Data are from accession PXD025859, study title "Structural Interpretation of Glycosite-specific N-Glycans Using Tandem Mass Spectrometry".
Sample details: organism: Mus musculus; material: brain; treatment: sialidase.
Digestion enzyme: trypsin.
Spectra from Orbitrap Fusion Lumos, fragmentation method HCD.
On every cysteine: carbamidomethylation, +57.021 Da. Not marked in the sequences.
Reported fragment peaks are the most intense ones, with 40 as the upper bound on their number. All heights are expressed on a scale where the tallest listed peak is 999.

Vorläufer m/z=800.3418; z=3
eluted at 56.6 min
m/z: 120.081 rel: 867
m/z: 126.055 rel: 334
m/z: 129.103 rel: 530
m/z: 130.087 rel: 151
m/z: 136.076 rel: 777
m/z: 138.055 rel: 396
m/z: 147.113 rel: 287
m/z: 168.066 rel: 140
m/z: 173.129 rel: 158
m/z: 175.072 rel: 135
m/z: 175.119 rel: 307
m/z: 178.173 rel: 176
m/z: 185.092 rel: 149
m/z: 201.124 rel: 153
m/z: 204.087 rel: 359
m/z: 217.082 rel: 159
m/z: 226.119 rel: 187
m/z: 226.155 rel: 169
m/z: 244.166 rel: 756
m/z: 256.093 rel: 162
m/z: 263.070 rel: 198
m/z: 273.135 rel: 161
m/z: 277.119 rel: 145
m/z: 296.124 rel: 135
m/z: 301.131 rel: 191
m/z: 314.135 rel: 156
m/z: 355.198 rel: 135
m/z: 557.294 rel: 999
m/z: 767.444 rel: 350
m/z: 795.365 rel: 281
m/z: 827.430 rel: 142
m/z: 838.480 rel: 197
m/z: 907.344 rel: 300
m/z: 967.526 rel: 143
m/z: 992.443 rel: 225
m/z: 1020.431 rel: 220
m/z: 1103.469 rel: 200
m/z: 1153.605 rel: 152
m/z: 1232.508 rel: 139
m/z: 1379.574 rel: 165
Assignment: DSAQKDDM[Oxidation]IFEDCGN[Deamidated]VPSEPK
Reliability: weak, 55%
Runners-up: none of these (weak, 45%)
Peak identities:
147.113	y1
244.166	y2
557.294	y5
1103.469	y10
1232.508	y11
1379.574	y12
907.344	b8
1020.431	b9
129.103	y1-H2O
130.087	y1-NH3
226.155	y2-H2O
355.198	y3-H2O
256.093	b3-H2O
175.072	a2
992.443	a9
185.092	internal-PS
217.082	internal-SE
263.070	internal-DM[Oxidation]
277.119	internal-FE
296.124	internal-PSE-H2O
314.135	internal-PSE
120.081	immonium F